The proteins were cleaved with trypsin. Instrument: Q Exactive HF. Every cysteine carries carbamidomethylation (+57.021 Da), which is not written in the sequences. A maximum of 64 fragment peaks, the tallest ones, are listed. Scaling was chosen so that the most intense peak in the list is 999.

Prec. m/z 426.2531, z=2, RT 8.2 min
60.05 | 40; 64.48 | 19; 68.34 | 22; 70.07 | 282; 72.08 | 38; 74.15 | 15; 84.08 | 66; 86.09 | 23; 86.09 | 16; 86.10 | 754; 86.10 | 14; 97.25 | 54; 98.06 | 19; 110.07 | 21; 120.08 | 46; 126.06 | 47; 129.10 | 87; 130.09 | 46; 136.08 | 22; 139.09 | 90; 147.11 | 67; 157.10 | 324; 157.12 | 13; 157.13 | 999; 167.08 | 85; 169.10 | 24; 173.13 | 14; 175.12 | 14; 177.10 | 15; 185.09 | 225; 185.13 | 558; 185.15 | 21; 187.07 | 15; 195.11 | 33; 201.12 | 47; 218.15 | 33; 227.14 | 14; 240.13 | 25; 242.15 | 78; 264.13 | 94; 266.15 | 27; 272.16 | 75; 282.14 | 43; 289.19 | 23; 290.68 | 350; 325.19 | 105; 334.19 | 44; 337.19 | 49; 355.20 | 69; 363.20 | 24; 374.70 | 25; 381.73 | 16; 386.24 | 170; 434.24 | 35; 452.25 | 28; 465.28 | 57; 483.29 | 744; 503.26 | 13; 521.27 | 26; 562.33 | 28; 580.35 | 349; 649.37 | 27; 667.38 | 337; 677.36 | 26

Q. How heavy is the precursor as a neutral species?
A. The m/z less the proton mass (1.00728), all multiplied by 2, is 850.492 Da.

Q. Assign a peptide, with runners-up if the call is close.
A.
- ALSPPPAAK	99%

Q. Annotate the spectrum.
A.
147.11,y1
218.15,y2
289.19,y3
386.24,y4
483.29,y5
242.15,y5(2+)
580.35,y6
290.68,y6(2+)
667.38,y7
334.19,y7(2+)
185.13,b2
272.16,b3
129.10,y1-H2O
130.09,y1-NH3
201.12,y2-NH3
649.37,y7-H2O
325.19,y7-H2O(2+)
381.73,y8-H2O(2+)
157.13,a2
157.10,SP-CO internal
167.08,SP-H2O internal
169.10,PA internal
185.09,SP internal
195.11,PP internal
240.13,PAA internal
264.13,SPP-H2O internal
266.15,PPA internal
282.14,SPP internal
337.19,PPAA internal
363.20,PPPA internal
434.24,PPPAA internal
60.05,imm. S
70.07,imm. P
84.08,imm. K-NH3
86.10,imm. L/I